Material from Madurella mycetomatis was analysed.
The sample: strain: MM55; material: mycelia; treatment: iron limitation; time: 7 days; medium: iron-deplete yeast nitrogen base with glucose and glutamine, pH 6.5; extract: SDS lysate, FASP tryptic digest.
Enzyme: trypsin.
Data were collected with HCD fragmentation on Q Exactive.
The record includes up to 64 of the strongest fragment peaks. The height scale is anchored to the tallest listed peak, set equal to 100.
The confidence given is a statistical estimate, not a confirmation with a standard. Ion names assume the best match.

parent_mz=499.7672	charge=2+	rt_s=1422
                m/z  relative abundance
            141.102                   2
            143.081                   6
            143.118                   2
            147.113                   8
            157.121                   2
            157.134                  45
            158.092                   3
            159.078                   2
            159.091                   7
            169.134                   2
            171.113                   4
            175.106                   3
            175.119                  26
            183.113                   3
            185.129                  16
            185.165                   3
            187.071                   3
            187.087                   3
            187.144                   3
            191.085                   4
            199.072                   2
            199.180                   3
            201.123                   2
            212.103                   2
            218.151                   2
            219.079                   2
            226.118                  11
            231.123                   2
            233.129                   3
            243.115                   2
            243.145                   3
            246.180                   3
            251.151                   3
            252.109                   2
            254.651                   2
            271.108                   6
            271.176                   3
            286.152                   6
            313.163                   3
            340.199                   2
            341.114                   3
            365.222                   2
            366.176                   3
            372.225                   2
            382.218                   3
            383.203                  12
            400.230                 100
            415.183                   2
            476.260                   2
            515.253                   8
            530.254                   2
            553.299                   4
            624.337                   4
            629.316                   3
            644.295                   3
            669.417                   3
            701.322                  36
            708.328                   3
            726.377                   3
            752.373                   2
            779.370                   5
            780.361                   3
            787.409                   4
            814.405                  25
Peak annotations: y1 +R (175.119) | y3 +PQ (400.230) | y4 +D (515.253) | y5 +E (644.295) | y6 +G (701.322) | y7 +L (814.405) | b2 +AI (185.129) | y1-NH3 (158.092) | y2-NH3 (286.152) | y3-H2O (382.218) | y3-NH3 (383.203) | a2 (157.134) | internal LG-CO (143.118) | internal GE-CO (159.078) | internal LG (171.113) | internal GE (187.071) | internal PQ (226.118) | internal LGED (415.183)
Assignment: AILGEDPQR
ID confidence: 99%
Modifications: none; Mass error: +0.6 ppm; Intensity explained: 69%; Bonds covered: 6 of 8; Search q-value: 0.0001; Protein match: Ubiquitin thioesterase OTU (MMYC01_208612, A0A175VU19); Organism: Madurella mycetomatis; Order not shown by the fragments: A1-I2, P7-Q8